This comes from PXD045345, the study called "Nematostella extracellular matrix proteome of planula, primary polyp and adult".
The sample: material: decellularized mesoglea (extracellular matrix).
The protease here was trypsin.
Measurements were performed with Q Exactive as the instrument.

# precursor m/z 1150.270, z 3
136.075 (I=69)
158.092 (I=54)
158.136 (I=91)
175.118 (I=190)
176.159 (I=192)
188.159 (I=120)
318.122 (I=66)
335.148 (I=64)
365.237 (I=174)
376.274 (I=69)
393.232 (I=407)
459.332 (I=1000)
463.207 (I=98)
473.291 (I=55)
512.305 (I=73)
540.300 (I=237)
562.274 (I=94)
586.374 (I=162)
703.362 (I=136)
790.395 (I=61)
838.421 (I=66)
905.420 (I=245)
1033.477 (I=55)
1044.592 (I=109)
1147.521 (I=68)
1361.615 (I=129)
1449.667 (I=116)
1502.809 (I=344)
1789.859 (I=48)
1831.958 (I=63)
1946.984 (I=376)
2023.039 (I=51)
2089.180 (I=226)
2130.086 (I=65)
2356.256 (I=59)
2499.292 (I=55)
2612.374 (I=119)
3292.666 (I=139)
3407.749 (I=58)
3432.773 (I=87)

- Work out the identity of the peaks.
  175.118	y1+ +R
335.148	y2+ +C[+57.0215]
463.207	y3+ +Q
562.274	y4+ +V
838.421	y6+ +LY
1502.809	y12+
1044.592	y15++ +IK[+229.1629]D
393.232	b1+ +[+229.1629]-Y
540.300	b2+ +F
703.362	b3+ +Y
790.395	b4+ +S
905.420	b5+ +D
1033.477	b6+ +Q
1147.521	b7+ +N
1361.615	b9+ +VD
1831.958	b11+ +IK[+229.1629]
1946.984	b12+ +D
158.092	y1-NH3+
318.122	y2-NH3+
365.237	a1+
512.305	a2+
473.291	int(K[+229.1629]D)
586.374	int(DIK[+229.1629])
136.075	Imm-Y

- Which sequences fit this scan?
  [+229.1629]-YFYSDQNVDIK[+229.1629]DPVQLNLLYVQC[+57.0215]R
ID confidence: 0.99

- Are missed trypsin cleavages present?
  The count is 1, after K11.

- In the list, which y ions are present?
  y1, y2, y3, y4, y6, y12 and y15.